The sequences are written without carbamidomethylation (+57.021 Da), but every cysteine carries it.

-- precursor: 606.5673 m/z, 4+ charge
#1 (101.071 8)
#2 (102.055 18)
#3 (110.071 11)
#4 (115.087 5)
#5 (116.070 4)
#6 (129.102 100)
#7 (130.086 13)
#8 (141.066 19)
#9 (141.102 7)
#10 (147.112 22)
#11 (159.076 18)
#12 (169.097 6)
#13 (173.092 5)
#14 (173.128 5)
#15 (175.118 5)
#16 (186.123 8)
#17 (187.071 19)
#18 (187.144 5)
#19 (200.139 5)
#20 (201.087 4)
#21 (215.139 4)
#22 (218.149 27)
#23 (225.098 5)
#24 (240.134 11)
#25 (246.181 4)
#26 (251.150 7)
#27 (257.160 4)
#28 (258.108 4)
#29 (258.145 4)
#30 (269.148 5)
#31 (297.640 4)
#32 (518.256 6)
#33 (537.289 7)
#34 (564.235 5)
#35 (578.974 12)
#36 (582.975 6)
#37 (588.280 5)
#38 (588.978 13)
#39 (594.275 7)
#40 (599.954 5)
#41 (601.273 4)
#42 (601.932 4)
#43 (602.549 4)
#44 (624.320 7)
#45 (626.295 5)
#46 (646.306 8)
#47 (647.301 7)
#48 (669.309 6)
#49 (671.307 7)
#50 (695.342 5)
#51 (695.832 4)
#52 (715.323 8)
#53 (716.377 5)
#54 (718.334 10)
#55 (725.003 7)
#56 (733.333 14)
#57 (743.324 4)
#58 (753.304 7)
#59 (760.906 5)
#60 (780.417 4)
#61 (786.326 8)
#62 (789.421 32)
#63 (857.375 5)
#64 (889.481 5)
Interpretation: KAESTESIGSSEKTEKKEEVVK [90%]
Theoretical neutral mass: 2422.2439 Da
Precursor error: -1.6 ppm
Backbone bonds with an ion: 8 of 21
Source protein: Regulator of nonsense transcripts 3B (UPF3B, Q9BZI7)
Residues whose order the peaks leave open: K1-A2, E3-E6, S10-E19
Assigned peaks:
#1 (101.071 8) (none)
#2 (102.055 18) (imm. E)
#3 (110.071 11) (none)
#4 (115.087 5) (none)
#5 (116.070 4) (none)
#6 (129.102 100) (y1-H2O)
#7 (130.086 13) (y1-NH3)
#8 (141.066 19) (none)
#9 (141.102 7) (none)
#10 (147.112 22) (y1)
#11 (159.076 18) (none)
#12 (169.097 6) (none)
#13 (173.092 5) (none)
#14 (173.128 5) (y3²⁺)
#15 (175.118 5) (none)
#16 (186.123 8) (none)
#17 (187.071 19) (none)
#18 (187.144 5) (none)
#19 (200.139 5) (b2)
#20 (201.087 4) (none)
#21 (215.139 4) (none)
#22 (218.149 27) (none)
#23 (225.098 5) (none)
#24 (240.134 11) (internal-SIG-H2O)
#25 (246.181 4) (y2)
#26 (251.150 7) (none)
#27 (257.160 4) (none)
#28 (258.108 4) (none)
#29 (258.145 4) (internal-SIG)
#30 (269.148 5) (none)
#31 (297.640 4) (none)
#32 (518.256 6) (none)
#33 (537.289 7) (none)
#34 (564.235 5) (none)
#35 (578.974 12) (none)
#36 (582.975 6) (none)
#37 (588.280 5) (none)
#38 (588.978 13) (none)
#39 (594.275 7) (none)
#40 (599.954 5) (none)
#41 (601.273 4) (none)
#42 (601.932 4) (none)
#43 (602.549 4) (none)
#44 (624.320 7) (none)
#45 (626.295 5) (none)
#46 (646.306 8) (b6)
#47 (647.301 7) (none)
#48 (669.309 6) (none)
#49 (671.307 7) (none)
#50 (695.342 5) (none)
#51 (695.832 4) (none)
#52 (715.323 8) (b7-H2O)
#53 (716.377 5) (none)
#54 (718.334 10) (none)
#55 (725.003 7) (none)
#56 (733.333 14) (b7)
#57 (743.324 4) (none)
#58 (753.304 7) (none)
#59 (760.906 5) (y13²⁺)
#60 (780.417 4) (y14-H2O²⁺)
#61 (786.326 8) (none)
#62 (789.421 32) (y14²⁺)
#63 (857.375 5) (none)
#64 (889.481 5) (y16²⁺)

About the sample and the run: Source organism: Homo sapiens. Sample details: method: strong cation exchange fractionation; extract: strong cation exchange peptide fraction; fraction: SCX fraction 5. The sample was digested using trypsin. Fragmentation = HCD.